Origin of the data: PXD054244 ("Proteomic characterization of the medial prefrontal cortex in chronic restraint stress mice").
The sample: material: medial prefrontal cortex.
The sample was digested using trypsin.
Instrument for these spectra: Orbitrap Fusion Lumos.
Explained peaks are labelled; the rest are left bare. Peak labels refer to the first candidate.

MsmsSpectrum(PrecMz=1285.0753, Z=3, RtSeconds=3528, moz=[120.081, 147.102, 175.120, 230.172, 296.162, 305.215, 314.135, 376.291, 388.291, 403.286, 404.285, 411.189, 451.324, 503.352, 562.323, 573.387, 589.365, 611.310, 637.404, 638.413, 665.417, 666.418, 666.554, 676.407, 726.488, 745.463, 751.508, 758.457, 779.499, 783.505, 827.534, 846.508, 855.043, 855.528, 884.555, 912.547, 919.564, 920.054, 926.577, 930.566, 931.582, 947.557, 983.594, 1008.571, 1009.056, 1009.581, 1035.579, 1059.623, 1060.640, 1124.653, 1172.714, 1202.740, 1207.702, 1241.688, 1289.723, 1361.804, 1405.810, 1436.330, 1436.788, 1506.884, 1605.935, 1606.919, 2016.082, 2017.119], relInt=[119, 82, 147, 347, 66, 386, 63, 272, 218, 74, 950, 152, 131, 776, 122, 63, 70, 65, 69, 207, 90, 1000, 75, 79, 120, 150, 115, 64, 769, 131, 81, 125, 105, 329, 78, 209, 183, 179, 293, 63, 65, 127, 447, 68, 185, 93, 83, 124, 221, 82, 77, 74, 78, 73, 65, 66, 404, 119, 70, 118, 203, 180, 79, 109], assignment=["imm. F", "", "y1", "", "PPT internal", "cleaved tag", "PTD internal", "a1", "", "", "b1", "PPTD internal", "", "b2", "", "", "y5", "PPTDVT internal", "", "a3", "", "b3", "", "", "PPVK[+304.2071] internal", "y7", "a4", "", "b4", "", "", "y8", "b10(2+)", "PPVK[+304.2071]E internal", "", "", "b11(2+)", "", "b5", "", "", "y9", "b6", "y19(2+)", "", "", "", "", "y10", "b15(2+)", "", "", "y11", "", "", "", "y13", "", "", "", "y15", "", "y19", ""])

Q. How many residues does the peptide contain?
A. Its length is 30 residues.

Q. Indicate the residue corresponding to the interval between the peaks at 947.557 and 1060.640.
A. Gap 113.083: leucine or isoleucine (L/I), residue mass 113.084.

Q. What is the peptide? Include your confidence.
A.
1. [+304.2071]-VVYIFGPPVK[+304.2071]EPPTDVTPTFLTTGVLSTLR (prob. 0.99)

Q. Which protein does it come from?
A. GMP synthase [glutamine-hydrolyzing] (Gmps, Q3THK7), residues 560 to 589.

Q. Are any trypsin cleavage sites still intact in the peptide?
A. Number missed: 1, directly after K10.